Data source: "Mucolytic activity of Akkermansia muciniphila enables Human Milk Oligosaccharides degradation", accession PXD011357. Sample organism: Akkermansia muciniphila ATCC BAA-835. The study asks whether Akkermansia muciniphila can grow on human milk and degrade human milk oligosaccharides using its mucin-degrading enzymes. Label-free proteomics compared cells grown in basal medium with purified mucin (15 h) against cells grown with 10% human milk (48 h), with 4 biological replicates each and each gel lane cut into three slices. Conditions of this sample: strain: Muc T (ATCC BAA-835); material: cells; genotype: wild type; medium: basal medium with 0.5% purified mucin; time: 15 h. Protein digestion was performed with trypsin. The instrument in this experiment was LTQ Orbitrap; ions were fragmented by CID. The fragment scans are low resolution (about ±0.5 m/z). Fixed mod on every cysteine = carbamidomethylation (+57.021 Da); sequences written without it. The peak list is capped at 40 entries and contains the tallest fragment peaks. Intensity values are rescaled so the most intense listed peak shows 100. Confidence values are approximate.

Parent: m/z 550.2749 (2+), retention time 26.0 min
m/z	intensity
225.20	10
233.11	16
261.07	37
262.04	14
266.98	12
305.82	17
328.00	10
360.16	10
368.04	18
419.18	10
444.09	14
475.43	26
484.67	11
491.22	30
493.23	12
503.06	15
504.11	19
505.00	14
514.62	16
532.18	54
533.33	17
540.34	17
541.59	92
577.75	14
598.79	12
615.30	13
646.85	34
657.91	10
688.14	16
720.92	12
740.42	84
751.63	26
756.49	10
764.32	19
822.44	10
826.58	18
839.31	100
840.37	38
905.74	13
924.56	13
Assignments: 233.11 (a2), 261.07 (b2), 360.16 (b3), 475.43 (b4), 541.59 (precursor-H2O 2+), 615.30 (b6-H2O), 740.42 (y6), 822.44 (y7-NH3), 839.31 (y7), 840.37 (y7 isotope)
Rank 1: FLVDSAYER (90%)
PTMs: none
Molecular formula: C50H74N12O16
Explained intensity: 46%
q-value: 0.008
Protein match: ATP-dependent zinc metalloprotease FtsH (ftsH, B2UMY1)
Stretches of unproven order: F1-L2, S5-R9